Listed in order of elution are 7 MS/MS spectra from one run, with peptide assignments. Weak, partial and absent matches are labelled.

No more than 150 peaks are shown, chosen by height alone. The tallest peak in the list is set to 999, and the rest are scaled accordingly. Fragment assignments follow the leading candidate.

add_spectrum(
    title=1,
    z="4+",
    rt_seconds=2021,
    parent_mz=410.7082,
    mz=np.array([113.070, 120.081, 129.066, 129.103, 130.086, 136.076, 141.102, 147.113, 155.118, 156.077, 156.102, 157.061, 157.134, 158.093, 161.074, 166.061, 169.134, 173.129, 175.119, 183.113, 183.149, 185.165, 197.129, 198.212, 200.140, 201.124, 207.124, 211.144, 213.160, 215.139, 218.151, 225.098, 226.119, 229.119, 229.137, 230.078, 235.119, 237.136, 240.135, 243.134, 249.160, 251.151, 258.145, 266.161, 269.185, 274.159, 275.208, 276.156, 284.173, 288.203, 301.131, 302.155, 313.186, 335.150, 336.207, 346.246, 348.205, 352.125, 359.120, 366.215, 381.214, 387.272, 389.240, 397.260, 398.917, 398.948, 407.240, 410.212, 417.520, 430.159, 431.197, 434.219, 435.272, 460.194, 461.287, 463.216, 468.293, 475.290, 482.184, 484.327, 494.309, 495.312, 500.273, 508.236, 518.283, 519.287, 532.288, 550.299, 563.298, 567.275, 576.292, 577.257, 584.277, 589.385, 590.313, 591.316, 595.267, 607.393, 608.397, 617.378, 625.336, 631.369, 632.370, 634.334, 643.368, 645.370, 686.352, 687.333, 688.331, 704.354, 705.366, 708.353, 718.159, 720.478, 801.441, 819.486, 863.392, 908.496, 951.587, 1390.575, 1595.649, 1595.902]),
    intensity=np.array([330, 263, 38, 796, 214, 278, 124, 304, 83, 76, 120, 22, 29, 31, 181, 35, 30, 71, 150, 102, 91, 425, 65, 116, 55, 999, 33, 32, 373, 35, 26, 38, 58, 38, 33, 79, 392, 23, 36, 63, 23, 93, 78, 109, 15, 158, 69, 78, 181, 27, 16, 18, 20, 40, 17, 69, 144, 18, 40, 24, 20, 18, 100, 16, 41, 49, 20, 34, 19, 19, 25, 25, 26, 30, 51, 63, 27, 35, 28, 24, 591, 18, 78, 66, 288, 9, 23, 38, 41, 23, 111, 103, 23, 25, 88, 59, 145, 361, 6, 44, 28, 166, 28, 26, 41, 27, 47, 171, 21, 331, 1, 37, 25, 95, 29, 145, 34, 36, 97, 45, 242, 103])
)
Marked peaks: 147.113 = y(1)+, 275.208 = y(2)+, 346.246 = y(3)+, 475.290 = y(4)+, 590.313 = y(5)+, 704.354 = y(6)+, 229.119 = b(2)+, 129.103 = y(1)-H2O+, 130.086 = y(1)-NH3+, 686.352 = y(6)-H2O+, 687.333 = y(6)-NH3+, 201.124 = a(2)+, 348.205 = int IPH, 359.120 = int NDE, 430.159 = int NDEA, 461.287 = int IPHI, 508.236 = int PHIC[Carbamidomethyl], 595.267 = int PHIC[Carbamidomethyl]S, 708.353 = int PHIC[Carbamidomethyl]SI, 591.316 = y(5)+ isotope, 688.331 = y(6)-NH3+ isotope
Candidates, best first:
1. DIPHIC[Carbamidomethyl]SINDEAKK (0.99)
Chemical formula: C69H114N20O24S | Calculated monoisotopic mass: 1638.8036 Da | Cleavages seen: 7 of 13 | Residues the ladder does not order: D1-I2, P3-I8

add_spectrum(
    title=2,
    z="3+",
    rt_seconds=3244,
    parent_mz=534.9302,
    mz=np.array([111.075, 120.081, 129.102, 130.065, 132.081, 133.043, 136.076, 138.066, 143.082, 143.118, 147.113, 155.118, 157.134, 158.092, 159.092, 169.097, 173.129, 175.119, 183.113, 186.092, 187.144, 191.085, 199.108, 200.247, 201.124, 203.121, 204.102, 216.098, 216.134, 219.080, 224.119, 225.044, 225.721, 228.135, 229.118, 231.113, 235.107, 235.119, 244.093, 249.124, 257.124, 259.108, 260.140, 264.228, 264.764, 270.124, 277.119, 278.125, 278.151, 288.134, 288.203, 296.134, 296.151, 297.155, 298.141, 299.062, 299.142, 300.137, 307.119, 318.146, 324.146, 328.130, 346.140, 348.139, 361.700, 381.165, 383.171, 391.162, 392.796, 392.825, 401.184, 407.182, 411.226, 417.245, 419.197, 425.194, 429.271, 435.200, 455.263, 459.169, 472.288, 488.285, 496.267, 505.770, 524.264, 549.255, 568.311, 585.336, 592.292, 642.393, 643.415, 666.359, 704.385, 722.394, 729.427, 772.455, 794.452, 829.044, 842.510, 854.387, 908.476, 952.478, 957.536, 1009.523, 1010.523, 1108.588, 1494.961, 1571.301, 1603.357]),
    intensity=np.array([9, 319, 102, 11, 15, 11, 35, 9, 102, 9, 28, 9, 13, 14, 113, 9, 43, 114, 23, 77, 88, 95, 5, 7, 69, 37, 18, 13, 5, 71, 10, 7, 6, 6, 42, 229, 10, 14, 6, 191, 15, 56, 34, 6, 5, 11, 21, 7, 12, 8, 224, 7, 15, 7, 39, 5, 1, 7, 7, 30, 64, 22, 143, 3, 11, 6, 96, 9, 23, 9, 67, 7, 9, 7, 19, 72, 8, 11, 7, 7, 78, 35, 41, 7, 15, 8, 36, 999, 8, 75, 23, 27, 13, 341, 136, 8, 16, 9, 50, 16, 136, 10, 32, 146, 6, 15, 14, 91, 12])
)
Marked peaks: 175.119 = y(1)+, 288.203 = y(2)+, 417.245 = y(3)+, 488.285 = y(4)+, 585.336 = y(5)+, 722.394 = y(6)+, 361.700 = y(6)++, 908.476 = y(7)+, 1009.523 = y(8)+, 1108.588 = y(9)+, 277.119 = b(2)+, 158.092 = y(1)-NH3+, 568.311 = y(5)-NH3+, 704.385 = y(6)-H2O+, 259.108 = b(2)-H2O+, 346.140 = b(3)-H2O+, 249.124 = a(2)+, 169.097 = int PA, 173.129 = int VT-CO, 183.113 = int VT-H2O, 191.085 = int SM-CO, 201.124 = int VT, 219.080 = int SM, 235.107 = int FS, 235.119 = int HP, 260.140 = int TW-CO, 270.124 = int TW-H2O, 288.134 = int TW, 296.151 = int WH-CO, 298.141 = int PAE, 300.137 = int SMV-H2O, 318.146 = int SMV, 324.146 = int WH, 407.182 = int TWH-H2O, 411.226 = int PAEI, 419.197 = int SMVT, 425.194 = int TWH, 435.200 = int HPAE, 524.264 = int VTWH, 120.081 = F immonium, 159.092 = W immonium, 278.125 = b(2)+ isotope, 297.155 = int WH-CO isotope, 299.142 = int PAE isotope, 1010.523 = y(8)+ isotope
Candidates, best first:
1. EFSMVTWHPAEIR (0.99)
Chemical formula: C73H107N19O20S | Calculated monoisotopic mass: 1601.7660 Da | Cleavages seen: 10 of 12 | Residues the ladder does not order: E1-F2, S3-M4

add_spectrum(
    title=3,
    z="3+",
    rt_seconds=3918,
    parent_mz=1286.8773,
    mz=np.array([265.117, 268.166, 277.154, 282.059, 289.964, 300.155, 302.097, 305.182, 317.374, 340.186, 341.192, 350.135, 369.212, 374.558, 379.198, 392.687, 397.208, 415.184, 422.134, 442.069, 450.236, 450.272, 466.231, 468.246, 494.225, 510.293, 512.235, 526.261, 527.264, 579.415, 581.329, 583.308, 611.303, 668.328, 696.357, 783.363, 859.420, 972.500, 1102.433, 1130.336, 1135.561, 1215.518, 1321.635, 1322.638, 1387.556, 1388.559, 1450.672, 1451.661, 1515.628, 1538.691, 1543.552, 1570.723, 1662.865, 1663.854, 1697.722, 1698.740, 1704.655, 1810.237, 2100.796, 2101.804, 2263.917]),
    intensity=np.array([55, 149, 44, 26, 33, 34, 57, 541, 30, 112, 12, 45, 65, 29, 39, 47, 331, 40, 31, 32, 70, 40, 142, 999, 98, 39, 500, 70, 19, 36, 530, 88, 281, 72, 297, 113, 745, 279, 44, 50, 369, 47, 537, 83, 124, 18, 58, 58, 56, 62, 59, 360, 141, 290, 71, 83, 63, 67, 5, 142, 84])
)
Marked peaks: 305.182 = y(3)+, 468.246 = y(4)+, 581.329 = y(5)+, 696.357 = y(6)+, 859.420 = y(7)+, 972.500 = y(8)+, 1135.561 = y(9)+, 1321.635 = y(11)+, 1450.672 = y(12)+, 1697.722 = y(14)+, 340.186 = b(3)+, 510.293 = b(5)+, 450.236 = y(4)-H2O+, 265.117 = int YT, 268.166 = int PLG, 277.154 = int YI, 300.155 = int LGE, 302.097 = int GED, 350.135 = int GEY, 397.208 = int EPLG, 415.184 = int LGED, 512.235 = int PLGED, 611.303 = int PLGEDV, 341.192 = b(3)+ isotope, 1322.638 = y(11)+ isotope
Candidates, best first:
1. LEPLGEDVGC[Carbamidomethyl]GGC[Carbamidomethyl]LGDKC[Carbamidomethyl]DEC[Carbamidomethyl]SEGEYIYDIYTGK (0.90)
Chemical formula: C161H244N40O62S4 | Calculated monoisotopic mass: 3857.6053 Da | Cleavages seen: 12 of 33 | Residues the ladder does not order: L1-P3, L4-G5, E6-E20, C21-S22, G24-E25, T32-K34

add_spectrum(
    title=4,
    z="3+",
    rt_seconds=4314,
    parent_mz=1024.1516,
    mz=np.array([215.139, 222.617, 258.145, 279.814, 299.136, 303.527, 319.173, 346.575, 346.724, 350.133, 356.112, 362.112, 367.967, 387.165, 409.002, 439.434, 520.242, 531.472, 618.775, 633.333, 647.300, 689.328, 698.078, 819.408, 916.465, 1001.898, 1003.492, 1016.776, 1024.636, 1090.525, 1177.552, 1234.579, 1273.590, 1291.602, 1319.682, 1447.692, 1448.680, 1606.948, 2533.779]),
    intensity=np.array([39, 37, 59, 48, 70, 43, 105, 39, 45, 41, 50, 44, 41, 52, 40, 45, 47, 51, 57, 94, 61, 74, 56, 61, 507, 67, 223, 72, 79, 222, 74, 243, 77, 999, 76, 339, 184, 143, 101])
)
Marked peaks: 319.173 = y(3)+, 633.333 = y(6)+, 819.408 = y(7)+, 916.465 = y(8)+, 1003.492 = y(9)+, 1090.525 = y(10)+, 1177.552 = y(11)+, 1234.579 = y(12)+, 1291.602 = y(13)+, 1447.692 = y(15)+, 215.139 = b(2)+, 689.328 = b(6)+, 1273.590 = y(13)-H2O+, 258.145 = int LSG, 362.112 = int C[Carbamidomethyl]SN
Candidates, best first:
1. TIC[Carbamidomethyl]SNLSGDLFSQTVGVGGSSSPWSNISGR (0.90)
Chemical formula: C129H204N38O47S | Calculated monoisotopic mass: 3069.4462 Da | Cleavages seen: 12 of 29 | Residues the ladder does not order: T1-I2, C3-L6, S7-V15, G16-V17, S25-I27, S28-R30

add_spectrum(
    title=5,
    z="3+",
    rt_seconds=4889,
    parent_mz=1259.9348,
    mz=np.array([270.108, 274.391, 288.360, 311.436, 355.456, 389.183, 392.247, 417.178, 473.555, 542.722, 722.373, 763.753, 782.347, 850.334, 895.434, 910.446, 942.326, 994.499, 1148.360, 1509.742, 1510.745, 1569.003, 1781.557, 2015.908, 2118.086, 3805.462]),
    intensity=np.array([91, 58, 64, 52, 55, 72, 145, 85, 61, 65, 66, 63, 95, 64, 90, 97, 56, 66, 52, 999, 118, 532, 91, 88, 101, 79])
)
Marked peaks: 782.347 = y(6)+, 895.434 = y(7)+, 994.499 = y(8)+, 1509.742 = y(13)+, 910.446 = b(8)+, 270.108 = int PGD, 417.178 = int PGDF, 1510.745 = y(13)+ isotope
Candidates, best first:
1. DLGC[Carbamidomethyl]THILATNAC[Carbamidomethyl]GSLQEDLVPGDFVVLNQFMDK (0.60)
2. something else (0.40)

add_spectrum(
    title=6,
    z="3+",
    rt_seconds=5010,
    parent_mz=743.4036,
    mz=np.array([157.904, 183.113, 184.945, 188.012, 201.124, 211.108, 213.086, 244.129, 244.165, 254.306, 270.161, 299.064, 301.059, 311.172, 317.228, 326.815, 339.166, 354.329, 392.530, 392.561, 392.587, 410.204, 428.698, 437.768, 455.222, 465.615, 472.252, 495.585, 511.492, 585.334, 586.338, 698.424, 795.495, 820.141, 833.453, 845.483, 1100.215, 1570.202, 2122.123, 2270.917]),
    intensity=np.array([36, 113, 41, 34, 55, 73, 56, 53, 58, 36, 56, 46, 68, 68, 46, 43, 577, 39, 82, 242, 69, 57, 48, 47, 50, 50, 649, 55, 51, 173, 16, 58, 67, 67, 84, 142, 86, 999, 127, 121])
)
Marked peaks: 472.252 = y(5)+, 585.334 = y(6)+, 698.424 = y(7)+, 845.483 = y(8)+, 211.108 = b(2)+, 339.166 = b(3)+, 244.129 = y(2)-NH3+, 455.222 = y(5)-NH3+, 183.113 = a(2)+, 311.172 = a(3)+, 201.124 = int LS, 213.086 = int PD, 586.338 = y(6)+ isotope
Candidates, best first:
1. [Gln->pyro-Glu]-QVQLSPDYLDKLFILPGGNK (0.90)
Chemical formula: C104H162N24O30 | Calculated monoisotopic mass: 2227.1889 Da | Cleavages seen: 6 of 19 | Residues the ladder does not order: Q1-V2, L4-L12, P16-K20

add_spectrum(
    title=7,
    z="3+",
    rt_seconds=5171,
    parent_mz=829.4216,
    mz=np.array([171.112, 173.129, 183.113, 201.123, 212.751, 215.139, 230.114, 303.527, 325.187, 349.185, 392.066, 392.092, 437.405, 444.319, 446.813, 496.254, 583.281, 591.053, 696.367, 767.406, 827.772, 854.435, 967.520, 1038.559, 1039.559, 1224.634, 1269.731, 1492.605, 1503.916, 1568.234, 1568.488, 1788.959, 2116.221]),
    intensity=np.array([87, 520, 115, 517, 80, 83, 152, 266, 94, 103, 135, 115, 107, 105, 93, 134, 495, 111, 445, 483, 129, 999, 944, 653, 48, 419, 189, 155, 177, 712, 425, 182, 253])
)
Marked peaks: 349.185 = y(3)+, 496.254 = y(4)+, 583.281 = y(5)+, 696.367 = y(6)+, 767.406 = y(7)+, 854.435 = y(8)+, 967.520 = y(9)+, 1038.559 = y(10)+, 1224.634 = y(11)+, 201.123 = b(2)+, 183.113 = b(2)-H2O+, 173.129 = a(2)+, 215.139 = int LT, 230.114 = int TQ, 1039.559 = y(10)+ isotope
Candidates, best first:
1. TVTSGASSASALTQWALSALSFSSR (0.90)
Chemical formula: C107H172N30O38 | Calculated monoisotopic mass: 2485.2449 Da | Cleavages seen: 10 of 24 | Residues the ladder does not order: T1-V2, T3-Q14, S23-R25

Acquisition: The specimen is from Schistosoma mansoni. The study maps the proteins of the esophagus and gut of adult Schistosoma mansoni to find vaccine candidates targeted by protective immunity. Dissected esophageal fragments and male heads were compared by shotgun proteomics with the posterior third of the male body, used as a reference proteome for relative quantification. Conditions of this sample: material: esophageal fragment; time: adult, 45 days after mouse infection. The peptides come from proteins digested with trypsin.